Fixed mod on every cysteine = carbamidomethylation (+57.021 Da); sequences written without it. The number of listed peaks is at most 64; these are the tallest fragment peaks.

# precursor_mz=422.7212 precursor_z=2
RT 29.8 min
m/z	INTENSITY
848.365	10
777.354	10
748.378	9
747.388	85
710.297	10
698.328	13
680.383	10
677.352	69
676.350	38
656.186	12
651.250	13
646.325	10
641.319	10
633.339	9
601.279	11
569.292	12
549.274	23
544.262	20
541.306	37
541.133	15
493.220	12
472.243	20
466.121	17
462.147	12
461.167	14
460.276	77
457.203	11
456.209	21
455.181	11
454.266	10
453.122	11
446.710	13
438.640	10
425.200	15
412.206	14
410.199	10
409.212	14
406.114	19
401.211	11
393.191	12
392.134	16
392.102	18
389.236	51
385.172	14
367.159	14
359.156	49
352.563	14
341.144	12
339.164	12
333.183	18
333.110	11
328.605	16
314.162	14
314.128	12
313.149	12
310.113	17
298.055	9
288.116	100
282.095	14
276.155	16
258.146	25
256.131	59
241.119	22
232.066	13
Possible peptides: {"PASEAIEK": "75%", "PASEALEK": "15%"}
The I/L forms fit the peaks equally well.
Fragment matches, assuming the first:
256.131 b3
258.146 y2-H2O
276.155 y2
288.116 internal ASE
359.156 internal ASEA
367.159 b4-H2O
385.172 b4
389.236 y3
456.209 b5
460.276 y4
569.292 b6
676.350 y6
698.328 b7
747.388 y7

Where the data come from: Biological source: Caulobacter vibrioides NA1000. Experimental condition: strain: NA1000; material: whole cells. The enzyme used for digestion was trypsin. Which instrument? timsTOF Pro.